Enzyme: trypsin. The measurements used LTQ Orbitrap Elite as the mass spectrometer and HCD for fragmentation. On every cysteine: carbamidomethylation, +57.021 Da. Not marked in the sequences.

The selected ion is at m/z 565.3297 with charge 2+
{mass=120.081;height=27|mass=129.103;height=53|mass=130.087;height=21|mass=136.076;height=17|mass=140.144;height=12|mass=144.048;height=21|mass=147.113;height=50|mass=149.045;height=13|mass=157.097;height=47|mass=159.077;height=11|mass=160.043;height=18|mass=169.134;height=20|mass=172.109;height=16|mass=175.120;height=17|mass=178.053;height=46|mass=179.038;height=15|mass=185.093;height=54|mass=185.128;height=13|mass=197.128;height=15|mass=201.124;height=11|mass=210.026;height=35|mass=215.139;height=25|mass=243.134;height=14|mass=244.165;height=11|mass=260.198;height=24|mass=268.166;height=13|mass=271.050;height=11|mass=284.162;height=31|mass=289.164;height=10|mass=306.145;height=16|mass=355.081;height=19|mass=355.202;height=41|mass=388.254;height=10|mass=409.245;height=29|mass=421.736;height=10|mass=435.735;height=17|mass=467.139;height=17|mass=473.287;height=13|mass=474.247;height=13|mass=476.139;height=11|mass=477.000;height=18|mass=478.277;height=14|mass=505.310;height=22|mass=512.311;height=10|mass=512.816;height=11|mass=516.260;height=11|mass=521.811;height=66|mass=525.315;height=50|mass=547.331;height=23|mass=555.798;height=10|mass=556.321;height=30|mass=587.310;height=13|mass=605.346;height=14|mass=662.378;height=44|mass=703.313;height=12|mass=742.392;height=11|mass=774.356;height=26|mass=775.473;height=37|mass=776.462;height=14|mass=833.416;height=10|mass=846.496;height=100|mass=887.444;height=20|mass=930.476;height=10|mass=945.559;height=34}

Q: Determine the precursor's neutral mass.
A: 1128.645 Da, calculated as (m/z − 1.00728) × 2.

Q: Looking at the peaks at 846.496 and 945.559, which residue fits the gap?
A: The spacing comes out at 99.063. That corresponds to valine (V), residue mass 99.068.

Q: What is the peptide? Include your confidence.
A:
  SPVALHHQLK - 0.99

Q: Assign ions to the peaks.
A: y1-H2O (129.10) | y1-NH3 (130.09) | y1 (147.11) | a2 (157.10) | int(PV-CO) (169.13) | b2 (185.09) | int(AL) (185.13) | int(PV) (197.13) | y2 (260.20) | int(PVA) (268.17) | b3 (284.16) | b4 (355.20) | y3 (388.25) | b8²⁺ (435.74) | y8²⁺ (473.29) | y9²⁺ (521.81) | y4 (525.32) | p-H2O²⁺ (556.32) | b6 (605.35) | y5 (662.38) | b7 (742.39) | y7 (846.50) | y8 (945.56)

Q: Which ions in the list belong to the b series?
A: b2, b3, b4, b6, b7 and b8.

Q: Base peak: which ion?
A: The signal at m/z 846.496 is annotated y7: the last 7 residues (ALHHQLK), charge 1+.

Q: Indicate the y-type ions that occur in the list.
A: y1, y2, y3, y4, y5, y7, y8 and y9.